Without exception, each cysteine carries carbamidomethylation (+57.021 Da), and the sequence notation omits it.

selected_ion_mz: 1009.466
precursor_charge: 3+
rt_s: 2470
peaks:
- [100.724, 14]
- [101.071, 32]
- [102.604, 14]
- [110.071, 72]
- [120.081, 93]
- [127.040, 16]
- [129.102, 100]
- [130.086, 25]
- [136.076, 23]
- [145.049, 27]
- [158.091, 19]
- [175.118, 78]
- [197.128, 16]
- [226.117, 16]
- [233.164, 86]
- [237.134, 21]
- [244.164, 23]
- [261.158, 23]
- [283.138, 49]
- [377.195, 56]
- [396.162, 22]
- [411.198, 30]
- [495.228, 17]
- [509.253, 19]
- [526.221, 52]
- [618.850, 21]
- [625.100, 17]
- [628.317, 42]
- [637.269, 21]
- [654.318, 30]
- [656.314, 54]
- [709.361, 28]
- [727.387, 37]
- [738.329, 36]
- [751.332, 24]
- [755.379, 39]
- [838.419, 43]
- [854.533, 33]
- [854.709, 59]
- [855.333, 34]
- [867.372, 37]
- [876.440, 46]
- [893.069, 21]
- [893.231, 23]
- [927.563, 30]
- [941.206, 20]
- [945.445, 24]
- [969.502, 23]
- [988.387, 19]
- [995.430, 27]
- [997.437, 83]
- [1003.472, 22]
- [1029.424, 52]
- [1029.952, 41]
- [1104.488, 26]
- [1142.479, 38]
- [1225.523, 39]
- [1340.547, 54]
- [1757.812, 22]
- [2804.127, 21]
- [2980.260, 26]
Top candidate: FLSNGHVTIPGQQDKDM(ox)FQETMEAMR
Assignment confidence: probable
Modified residues: oxidation on M17; Elemental formula: C128H200N36O43S3; Calculated monoisotopic mass: 3025.3732 Da; Residues whose order the peaks leave open: F1-L2, S3-H6, T8-I9, P10-M17, M22-E23, A24-M25
Annotation: {"y_1": 175.118, "y_3": 377.195, "y_5": 637.269, "y_6": 738.329, "y_7": 867.372, "y_8": 995.430, "y_9": 1142.479, "y_17++": 1029.424, "b_2": 261.158, "b_6": 656.314, "b_7": 755.379, "b_9": 969.502, "y_1-NH3": 158.091, "y_10-CH4SO": 1225.523, "y_11-CH4SO": 1340.547, "y_17-CH4SO++": 997.437, "b_8-H2O": 838.419, "a_2": 233.164, "a_6": 628.317, "a_7": 727.387, "prec-H2O+++": 1003.472, "internal-PGQ": 283.138, "internal-SNGH": 396.162, "internal-PGQQ": 411.198, "internal-PGQQD": 526.221, "internal-PGQQDK": 654.318, "Imm-Q": 101.071, "Imm-H": 110.071, "Imm-F": 120.081}

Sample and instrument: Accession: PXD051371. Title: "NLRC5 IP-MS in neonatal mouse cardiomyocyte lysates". This one is from Mus musculus. Digest: trypsin. Instrument used: Q Exactive HF. Fragmentation used: HCD.